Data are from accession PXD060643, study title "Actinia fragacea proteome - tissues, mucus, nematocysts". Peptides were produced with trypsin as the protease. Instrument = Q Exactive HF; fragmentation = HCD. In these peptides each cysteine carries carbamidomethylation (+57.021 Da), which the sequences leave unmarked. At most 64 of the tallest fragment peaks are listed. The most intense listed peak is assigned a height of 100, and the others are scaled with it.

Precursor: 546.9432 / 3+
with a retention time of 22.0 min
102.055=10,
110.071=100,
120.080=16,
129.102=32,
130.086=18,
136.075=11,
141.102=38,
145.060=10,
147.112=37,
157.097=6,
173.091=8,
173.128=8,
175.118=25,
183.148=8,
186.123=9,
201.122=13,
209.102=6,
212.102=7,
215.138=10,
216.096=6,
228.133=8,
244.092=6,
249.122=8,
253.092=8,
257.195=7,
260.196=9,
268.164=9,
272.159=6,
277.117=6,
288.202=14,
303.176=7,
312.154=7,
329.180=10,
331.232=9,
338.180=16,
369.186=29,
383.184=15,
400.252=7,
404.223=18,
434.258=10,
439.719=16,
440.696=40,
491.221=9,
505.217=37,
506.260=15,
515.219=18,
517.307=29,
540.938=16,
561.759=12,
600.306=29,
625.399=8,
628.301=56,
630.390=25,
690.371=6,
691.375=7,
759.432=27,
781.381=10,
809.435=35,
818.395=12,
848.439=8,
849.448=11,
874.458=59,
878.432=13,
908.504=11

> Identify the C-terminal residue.
Arginine [R].

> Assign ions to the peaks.
175.12 y1
404.22 y3
517.31 y4
630.39 y5
759.43 y6
874.46 y7
506.26 y8 2+
515.22 b4
628.30 b5
383.18 b6 2+
440.70 b7 2+
505.22 b8 2+
561.76 b9 2+
102.06 a1
600.31 a5
540.94 precursor-H2O 3+
228.13 int NL
253.09 int HD
110.07 immonium H

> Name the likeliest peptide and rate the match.
ERDNLHDELIQTR
Confidence: very high, 99%
Next best: none found

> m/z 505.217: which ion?
At m/z 505.217: b8 2+, corresponding to the first 8 residues (ERDNLHDE), charge 2+.

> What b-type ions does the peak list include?
b4, b5, b6, b7, b8 and b9.

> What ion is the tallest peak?
At m/z 110.071: immonium H, corresponding to the immonium ion of histidine.

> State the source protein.
Rootletin-like isoform X1 (LOC116290534, A0A6P8HCS5, Actinia tenebrosa), residues 888 to 900.